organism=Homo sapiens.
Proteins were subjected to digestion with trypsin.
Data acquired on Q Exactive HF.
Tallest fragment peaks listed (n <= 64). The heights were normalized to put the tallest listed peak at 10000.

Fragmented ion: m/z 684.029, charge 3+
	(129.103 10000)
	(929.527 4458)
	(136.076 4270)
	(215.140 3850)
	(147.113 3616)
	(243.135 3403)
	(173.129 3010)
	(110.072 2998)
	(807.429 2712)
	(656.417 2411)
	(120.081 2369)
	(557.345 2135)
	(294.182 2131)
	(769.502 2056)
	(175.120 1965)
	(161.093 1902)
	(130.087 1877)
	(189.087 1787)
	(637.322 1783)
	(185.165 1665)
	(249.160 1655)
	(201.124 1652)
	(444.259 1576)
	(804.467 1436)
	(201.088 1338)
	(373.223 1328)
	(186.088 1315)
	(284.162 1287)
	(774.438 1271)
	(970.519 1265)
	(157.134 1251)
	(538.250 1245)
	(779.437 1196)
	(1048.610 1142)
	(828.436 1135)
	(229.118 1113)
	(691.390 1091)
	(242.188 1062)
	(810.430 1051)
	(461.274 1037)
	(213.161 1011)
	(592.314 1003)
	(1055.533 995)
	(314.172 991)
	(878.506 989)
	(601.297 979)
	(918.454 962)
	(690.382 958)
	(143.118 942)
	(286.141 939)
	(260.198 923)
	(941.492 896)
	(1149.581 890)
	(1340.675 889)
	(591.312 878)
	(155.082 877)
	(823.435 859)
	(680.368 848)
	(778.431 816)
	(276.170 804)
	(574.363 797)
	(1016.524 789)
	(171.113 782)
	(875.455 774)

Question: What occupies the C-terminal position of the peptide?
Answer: Lysine, symbol K.

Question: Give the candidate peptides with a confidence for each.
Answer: TSLETQKLDLM(ox)AEISNLK (99%)

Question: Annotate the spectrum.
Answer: 129.103 is y1-H2O | 147.113 is y1 | 161.093 is a2 | 130.087 is y1-NH3 | 189.087 is b2 | 284.162 is b3-H2O | 774.438 is y7 | 242.188 is y2-H2O | 461.274 is y4 | 260.198 is y2 | 1149.581 is y10 | 574.363 is y5 | 1016.524 is b9